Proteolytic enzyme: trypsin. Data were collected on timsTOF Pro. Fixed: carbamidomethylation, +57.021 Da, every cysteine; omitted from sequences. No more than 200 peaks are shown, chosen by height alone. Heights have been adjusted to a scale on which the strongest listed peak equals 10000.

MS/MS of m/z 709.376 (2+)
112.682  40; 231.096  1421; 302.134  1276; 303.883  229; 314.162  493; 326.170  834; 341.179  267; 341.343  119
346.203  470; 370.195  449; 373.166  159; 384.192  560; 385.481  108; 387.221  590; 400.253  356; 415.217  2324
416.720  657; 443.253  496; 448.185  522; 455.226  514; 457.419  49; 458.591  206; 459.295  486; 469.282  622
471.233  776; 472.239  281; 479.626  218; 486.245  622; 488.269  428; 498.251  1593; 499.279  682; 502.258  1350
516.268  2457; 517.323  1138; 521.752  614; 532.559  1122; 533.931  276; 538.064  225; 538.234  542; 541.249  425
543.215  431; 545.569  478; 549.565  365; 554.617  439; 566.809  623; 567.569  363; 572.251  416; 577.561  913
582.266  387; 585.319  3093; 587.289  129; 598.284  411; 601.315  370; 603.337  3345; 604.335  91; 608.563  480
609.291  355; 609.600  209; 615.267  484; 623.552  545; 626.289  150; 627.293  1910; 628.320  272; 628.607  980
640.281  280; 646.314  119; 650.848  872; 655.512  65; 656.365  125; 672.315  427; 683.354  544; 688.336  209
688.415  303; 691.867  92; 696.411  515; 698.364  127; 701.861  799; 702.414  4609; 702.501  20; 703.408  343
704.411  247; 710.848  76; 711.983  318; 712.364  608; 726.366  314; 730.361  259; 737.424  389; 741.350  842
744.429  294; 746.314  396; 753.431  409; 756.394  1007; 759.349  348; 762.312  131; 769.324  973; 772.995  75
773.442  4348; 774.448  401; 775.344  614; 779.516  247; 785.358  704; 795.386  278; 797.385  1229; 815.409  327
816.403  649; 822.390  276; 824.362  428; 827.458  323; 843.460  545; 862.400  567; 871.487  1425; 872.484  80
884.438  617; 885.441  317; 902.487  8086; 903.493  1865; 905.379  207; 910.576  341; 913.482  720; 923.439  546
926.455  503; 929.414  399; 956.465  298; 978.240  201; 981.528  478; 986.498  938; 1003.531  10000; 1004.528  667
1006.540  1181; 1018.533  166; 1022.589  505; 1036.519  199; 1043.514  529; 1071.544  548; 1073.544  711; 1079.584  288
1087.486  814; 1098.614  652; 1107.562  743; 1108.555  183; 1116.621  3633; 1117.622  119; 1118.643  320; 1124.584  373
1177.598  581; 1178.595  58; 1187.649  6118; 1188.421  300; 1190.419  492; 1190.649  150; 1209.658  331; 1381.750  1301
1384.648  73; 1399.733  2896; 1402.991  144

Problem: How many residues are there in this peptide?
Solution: The peptide has 14 residues.

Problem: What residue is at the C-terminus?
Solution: K, lysine.

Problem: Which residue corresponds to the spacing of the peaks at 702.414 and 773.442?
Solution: Observed difference: 71.028. Matching residue: alanine (A). Residue mass: 71.037.

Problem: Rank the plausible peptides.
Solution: TEALTEAVSGLAQK
Confidence in the match: firm

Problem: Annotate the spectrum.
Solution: 346.203: y3 | 459.295: y4 | 603.337: y6 | 702.414: y7 | 773.442: y8 | 387.221: y8++ | 902.487: y9 | 1003.531: y10 | 1116.621: y11 | 1187.649: y12 | 231.096: b2 | 302.134: b3 | 415.217: b4 | 516.268: b5 | 815.409: b8 | 499.279: y5-NH3 | 986.498: y10-NH3 | 1098.614: y11-H2O | 585.319: y12-H2O++ | 498.251: b5-H2O | 627.293: b6-H2O | 797.385: b8-H2O | 884.438: b9-H2O | 488.269: a5 | 604.335: y6 13C | 774.448: y8 13C | 885.441: b9-H2O 13C | 903.493: y9 13C | 1004.528: y10 13C | 1117.622: y11 13C